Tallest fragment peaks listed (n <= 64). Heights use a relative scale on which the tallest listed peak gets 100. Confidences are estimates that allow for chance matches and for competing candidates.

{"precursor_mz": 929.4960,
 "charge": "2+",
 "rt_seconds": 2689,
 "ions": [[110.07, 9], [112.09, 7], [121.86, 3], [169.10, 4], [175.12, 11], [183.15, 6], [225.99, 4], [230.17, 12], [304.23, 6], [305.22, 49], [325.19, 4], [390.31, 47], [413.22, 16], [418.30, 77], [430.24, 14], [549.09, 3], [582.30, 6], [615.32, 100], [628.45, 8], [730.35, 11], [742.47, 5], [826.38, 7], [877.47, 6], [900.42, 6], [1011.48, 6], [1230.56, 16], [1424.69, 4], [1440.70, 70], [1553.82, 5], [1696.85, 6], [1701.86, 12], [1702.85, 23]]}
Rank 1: (+304.21)-LPLGGWAEDGQPASR 99%
Molecular formula: C76[13C]7H129N21[15N]2O25 | Calculated mass: 1856.9706 Da | Error: +3.7 ppm | Backbone bonds with an ion: 6 of 14 | Protein match: Autophagy-related protein 9A (Atg9a, Q68FE2) | Position in protein: 804-818 | Taxon: Mus musculus
Fragment assignments:
112.09 → immonium R-NH3
169.10 → int. PA
175.12 → y1
305.22 → cleaved tag
325.19 → int. PLGG
390.31 → a1
413.22 → y4-NH3
418.30 → b1
430.24 → y4
582.30 → int. PLGGWA
615.32 → y6
628.45 → b3
730.35 → y7
1230.56 → y12
1440.70 → y14

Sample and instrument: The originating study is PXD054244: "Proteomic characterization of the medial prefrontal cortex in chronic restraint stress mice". The sample under study is from Mus musculus. Protein digestion was performed with trypsin. The mass spectrometer was Orbitrap Fusion Lumos.